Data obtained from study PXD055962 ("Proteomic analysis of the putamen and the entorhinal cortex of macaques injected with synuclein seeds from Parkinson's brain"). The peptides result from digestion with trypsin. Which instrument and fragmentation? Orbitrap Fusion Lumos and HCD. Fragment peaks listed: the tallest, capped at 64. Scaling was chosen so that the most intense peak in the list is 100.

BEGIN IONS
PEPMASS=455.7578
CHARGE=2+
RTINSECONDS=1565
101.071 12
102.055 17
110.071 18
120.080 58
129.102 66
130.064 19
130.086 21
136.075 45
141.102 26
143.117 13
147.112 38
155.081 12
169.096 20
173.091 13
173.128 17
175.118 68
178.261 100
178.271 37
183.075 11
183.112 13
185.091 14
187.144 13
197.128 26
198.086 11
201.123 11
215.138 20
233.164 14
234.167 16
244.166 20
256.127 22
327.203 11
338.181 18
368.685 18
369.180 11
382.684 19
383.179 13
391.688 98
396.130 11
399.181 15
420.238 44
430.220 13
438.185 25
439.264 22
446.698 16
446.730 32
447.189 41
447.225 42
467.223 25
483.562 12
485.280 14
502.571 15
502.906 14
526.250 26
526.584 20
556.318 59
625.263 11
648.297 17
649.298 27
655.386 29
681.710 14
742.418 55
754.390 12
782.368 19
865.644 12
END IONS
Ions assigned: 175.118: y1, 485.280: y4, 556.318: y5, 655.386: y6, 742.418: y7, 420.238: y8 2+, 169.096: b2, 256.127: b3, 141.102: a2
Best match: APSVANPVR (confidence 99%)
Modifications: none
Elemental formula: C39H67N13O12
Calculated monoisotopic mass: 909.5032 Da
Mass error: -2.4 ppm
Cleavages seen: 6 of 8
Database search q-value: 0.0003
Source protein: Plexin-A1 (PLXNA1, A0A8I5R683)
Neutral mass: 909.501 Da
Residues whose order the peaks leave open: N6-V8